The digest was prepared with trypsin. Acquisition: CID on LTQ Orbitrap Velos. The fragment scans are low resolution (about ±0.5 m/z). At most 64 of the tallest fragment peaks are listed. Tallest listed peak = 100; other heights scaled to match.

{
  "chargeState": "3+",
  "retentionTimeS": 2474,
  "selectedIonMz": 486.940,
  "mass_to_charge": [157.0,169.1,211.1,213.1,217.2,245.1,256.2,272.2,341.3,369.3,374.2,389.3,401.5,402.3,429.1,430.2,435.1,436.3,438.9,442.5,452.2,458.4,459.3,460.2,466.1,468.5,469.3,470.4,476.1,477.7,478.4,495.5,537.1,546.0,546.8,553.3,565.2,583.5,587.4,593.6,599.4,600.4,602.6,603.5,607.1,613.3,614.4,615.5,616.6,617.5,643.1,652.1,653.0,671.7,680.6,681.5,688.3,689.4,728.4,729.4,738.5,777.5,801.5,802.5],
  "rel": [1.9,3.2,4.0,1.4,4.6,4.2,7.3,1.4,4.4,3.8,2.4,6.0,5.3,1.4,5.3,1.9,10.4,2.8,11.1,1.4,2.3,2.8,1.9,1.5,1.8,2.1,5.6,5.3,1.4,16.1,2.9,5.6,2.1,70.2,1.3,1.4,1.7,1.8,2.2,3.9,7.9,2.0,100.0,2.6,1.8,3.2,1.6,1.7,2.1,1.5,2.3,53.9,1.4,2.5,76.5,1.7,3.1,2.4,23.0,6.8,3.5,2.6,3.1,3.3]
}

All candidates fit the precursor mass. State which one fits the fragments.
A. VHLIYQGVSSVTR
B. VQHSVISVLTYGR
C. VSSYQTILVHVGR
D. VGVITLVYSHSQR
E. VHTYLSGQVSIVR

The answer is D.

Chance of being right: 98%
Peak assignments: {"b3+": 256.2, "b4+": 369.3, "y6++": 389.3, "y11+++": 435.1, "y7++": 438.9, "y8++": 495.5, "y9++": 546.0, "y10++": 602.6, "y11++": 652.1, "y12++": 680.6, "y6+": 777.5}